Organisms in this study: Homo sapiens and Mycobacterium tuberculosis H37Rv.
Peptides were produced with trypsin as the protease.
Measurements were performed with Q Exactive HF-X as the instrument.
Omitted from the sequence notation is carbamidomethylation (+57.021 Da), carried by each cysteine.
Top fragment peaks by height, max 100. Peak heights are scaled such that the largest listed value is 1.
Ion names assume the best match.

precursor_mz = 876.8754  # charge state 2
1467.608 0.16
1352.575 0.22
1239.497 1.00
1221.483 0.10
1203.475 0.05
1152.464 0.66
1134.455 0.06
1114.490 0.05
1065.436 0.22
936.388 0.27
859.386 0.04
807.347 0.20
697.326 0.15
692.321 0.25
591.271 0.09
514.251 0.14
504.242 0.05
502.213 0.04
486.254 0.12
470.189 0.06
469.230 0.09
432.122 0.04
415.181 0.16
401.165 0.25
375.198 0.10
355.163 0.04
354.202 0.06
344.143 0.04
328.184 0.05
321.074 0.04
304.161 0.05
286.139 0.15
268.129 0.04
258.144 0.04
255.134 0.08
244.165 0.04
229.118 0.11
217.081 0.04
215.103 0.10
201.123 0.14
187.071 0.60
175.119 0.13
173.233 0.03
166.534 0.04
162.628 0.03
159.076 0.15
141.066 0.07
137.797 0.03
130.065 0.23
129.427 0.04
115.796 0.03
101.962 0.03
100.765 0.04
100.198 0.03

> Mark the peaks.
y1 +R = 175.12, y2 +E = 304.16, y3 +A = 375.20, y4 +E = 504.24, y5 +S = 591.27, y6 +T = 692.32, y7 +D = 807.35, y8 +E = 936.39, y9 +E = 1065.44, y10 +S = 1152.46, y11 +S = 1239.50, y12 +L = 1352.58, y13 +D = 1467.61, b2 +GE = 187.07, b3 +V = 286.14, b4 +D = 401.17, b5 +L = 514.25, y10-H2O = 1134.46, y11-H2O = 1221.48, b3-H2O = 268.13, a2 = 159.08, a3 = 258.14, a5 = 486.25, int LS = 201.12, int VD = 215.10, int SE = 217.08, int EV = 229.12, int VDL = 328.18, int EVD = 344.14

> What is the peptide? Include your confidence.
GEVDLSSEEDTSEAER
Match confidence: 99%